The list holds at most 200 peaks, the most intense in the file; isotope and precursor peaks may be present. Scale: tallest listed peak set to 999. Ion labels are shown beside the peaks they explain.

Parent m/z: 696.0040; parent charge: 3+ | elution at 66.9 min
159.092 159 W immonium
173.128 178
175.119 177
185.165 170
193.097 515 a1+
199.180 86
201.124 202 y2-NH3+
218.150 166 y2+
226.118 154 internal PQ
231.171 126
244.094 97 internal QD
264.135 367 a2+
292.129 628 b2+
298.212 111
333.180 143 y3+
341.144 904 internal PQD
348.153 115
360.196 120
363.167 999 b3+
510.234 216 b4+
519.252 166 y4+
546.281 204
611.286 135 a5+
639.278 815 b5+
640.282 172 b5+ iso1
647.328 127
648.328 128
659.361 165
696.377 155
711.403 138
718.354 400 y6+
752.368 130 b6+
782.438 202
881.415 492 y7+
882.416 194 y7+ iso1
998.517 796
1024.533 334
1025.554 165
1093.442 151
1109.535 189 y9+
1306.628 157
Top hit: (+57.02)-YAAFEIPQDIYAQWDAK
Confidence: leaning

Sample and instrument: The proteins were cleaved with trypsin. The mass spectrometer used was Q Exactive HF, with HCD as the fragmentation method.